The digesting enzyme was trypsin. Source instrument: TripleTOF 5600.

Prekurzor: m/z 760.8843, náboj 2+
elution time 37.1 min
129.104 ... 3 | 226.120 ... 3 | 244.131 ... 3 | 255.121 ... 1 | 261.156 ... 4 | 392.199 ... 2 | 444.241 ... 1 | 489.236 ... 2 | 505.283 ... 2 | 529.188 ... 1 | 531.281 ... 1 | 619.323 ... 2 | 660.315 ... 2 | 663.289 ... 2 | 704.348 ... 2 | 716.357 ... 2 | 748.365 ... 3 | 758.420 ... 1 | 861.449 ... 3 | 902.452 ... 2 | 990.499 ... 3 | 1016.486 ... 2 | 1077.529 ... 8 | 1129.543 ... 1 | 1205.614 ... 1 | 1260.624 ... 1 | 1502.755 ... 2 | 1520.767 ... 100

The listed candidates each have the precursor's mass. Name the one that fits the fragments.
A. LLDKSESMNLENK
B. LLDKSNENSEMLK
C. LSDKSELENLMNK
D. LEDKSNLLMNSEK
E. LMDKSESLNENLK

It is C, LSDKSELENLMNK. Matched b and y ions by option: 4 for A, 1 for B, 16 for C, 1 for D and 1 for E.

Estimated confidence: very strong
Peak annotations: 129.104: y1-H2O, 244.131: y2-NH3, 261.156: y2, 392.199: y3, 444.241: b4, 505.283: y4, 531.281: b5, 619.323: y5, 660.315: b6, 704.348: y12++, 748.365: y6, 861.449: y7, 902.452: b8, 990.499: y8, 1016.486: b9, 1077.529: y9, 1205.614: y10, 1260.624: b11, 1520.767: prec